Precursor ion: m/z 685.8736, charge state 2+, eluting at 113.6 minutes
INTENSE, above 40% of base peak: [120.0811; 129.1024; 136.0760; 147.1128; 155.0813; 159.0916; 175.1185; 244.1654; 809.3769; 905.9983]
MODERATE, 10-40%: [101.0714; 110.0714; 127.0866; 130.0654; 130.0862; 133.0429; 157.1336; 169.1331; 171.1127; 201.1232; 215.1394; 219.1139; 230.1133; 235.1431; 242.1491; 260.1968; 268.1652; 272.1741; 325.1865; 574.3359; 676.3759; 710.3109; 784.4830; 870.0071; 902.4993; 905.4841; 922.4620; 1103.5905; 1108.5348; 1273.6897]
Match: PGLGGSSGLAGAWLK (prob. 0.99)
PTMs: none
Molecular formula: C62H99N17O18
Theoretical neutral mass: 1369.7354 Da
Bonds covered: 7 of 14
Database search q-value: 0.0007
From protein: Methylated-DNA--protein-cysteine methyltransferase (MGMT, P16455)
Residues: 179-193
Organism: Homo sapiens
Measured neutral mass: 1369.733 Da
Identified fragments:
ion	m/z
a2	127.0866
y1-18	129.1024
y1-17	130.0862
y1	147.1128
b2	155.0813
Imm-W	159.0916
GLA internal	242.1491
y2	260.1968
b3	268.1652
b4	325.1865
y5	574.3359
y12	1103.5905
y14	1273.6897

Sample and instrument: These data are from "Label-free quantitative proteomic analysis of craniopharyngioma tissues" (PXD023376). This one is from Homo sapiens. Experimental condition: material: tumor tissue; clinical group: adamantinomatous craniopharyngioma. Proteins were cut into peptides with trypsin. Precursors were fragmented using HCD; instrument: Q Exactive Plus.